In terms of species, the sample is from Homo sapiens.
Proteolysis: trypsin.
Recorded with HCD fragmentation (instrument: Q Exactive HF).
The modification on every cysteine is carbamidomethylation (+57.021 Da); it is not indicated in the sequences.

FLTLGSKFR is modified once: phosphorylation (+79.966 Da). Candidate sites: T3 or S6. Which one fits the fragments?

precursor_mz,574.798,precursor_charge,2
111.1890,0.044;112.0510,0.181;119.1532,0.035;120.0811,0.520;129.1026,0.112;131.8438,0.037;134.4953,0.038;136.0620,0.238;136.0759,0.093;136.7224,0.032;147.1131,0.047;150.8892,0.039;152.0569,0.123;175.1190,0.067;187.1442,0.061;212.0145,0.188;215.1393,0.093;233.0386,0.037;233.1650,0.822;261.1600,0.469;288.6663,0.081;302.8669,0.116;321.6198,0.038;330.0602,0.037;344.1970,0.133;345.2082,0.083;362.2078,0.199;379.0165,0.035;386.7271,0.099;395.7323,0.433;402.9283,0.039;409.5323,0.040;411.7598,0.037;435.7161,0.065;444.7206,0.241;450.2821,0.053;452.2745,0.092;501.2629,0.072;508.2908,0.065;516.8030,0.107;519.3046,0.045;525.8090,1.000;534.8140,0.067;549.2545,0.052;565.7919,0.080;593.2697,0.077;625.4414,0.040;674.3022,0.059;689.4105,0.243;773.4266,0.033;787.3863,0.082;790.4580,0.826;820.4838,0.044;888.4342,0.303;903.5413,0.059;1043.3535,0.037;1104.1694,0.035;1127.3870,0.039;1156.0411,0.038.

Site assignment: S6 (FLTLGS[Phospho]KFR). Fits S6, not T3: b3 at 362.2078, y5 at 674.3022 and y6 at 787.3863.

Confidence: high
Ions assigned: {"120.0811": "F immonium", "175.1190": "y1", "187.1442": "int(LT-28)", "215.1393": "int(LT)", "233.1650": "a2", "261.1600": "b2", "288.6663": "y5-98^2", "344.1970": "b3-18", "345.2082": "y6-98^2", "362.2078": "b3", "395.7323": "y7-98^2", "435.7161": "y7-18^2", "444.7206": "y7^2", "450.2821": "y3", "452.2745": "y8-98^2", "501.2629": "y8^2", "519.3046": "y4-98", "525.8090": "parent-98^2", "565.7919": "parent-18^2", "674.3022": "y5", "689.4105": "y6-98", "787.3863": "y6", "790.4580": "y7-98", "888.4342": "y7", "903.5413": "y8-98"}